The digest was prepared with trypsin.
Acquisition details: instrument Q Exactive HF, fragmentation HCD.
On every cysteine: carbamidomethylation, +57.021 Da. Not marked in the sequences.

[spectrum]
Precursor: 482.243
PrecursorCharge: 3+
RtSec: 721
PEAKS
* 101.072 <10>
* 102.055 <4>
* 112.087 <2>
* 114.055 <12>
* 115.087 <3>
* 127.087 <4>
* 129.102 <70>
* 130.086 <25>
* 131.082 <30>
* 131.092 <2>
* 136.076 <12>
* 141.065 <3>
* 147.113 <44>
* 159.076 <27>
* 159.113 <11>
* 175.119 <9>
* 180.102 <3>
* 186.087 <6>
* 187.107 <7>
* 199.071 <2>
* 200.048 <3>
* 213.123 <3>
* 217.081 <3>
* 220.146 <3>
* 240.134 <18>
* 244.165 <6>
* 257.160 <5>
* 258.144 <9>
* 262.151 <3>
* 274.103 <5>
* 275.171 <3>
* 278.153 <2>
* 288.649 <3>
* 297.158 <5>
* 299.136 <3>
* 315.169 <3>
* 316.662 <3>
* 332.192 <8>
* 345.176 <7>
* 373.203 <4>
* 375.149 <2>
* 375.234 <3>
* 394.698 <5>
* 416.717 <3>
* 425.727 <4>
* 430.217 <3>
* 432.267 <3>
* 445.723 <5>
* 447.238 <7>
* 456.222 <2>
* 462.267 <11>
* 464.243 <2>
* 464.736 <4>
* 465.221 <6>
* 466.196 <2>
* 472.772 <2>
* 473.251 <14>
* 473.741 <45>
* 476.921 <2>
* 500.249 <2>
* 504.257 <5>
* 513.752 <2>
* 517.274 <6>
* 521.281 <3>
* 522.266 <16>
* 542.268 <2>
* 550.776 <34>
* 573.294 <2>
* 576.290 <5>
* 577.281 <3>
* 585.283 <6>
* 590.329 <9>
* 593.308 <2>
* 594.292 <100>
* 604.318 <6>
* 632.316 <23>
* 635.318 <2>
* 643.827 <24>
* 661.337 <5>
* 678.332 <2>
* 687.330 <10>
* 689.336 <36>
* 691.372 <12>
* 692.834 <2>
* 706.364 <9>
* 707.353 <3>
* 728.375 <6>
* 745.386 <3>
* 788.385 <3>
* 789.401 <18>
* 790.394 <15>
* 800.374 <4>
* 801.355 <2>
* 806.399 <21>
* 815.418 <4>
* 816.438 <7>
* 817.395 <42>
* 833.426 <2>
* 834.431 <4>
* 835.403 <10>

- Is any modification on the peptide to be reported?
  No, nothing to report.

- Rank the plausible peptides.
  #1 ASVSGPNSPSETRR - 99%

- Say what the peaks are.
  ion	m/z
imm E	102.055
imm R-NH3	112.087
a(2)+	131.082
b(2)-H2O+	141.065
b(2)+	159.076
y(1)+	175.119
b(3)-H2O+	240.134
b(3)+	258.144
int. PNS	299.136
b(4)+	345.176
y(6)++	373.203
y(7)++	416.717
y(3)+	432.267
y(8)-H2O++	464.736
y(8)-NH3++	465.221
y(8)++	473.741
y(9)-NH3++	513.752
y(9)++	522.266
y(10)-NH3++	542.268
y(10)++	550.776
y(11)-H2O++	585.283
y(11)++	594.292
y(12)-NH3++	635.318
y(12)++	643.827
y(13)-H2O++	678.332
y(6)-NH3+	728.375

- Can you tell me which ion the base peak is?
  The annotation at m/z 594.292 is y(11)++, which stands for the last 11 residues (SGPNSPSETRR), charge 2+.

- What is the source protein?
  E3 ubiquitin-protein ligase Midline-1 (MID1, O15344), residues 89 to 102.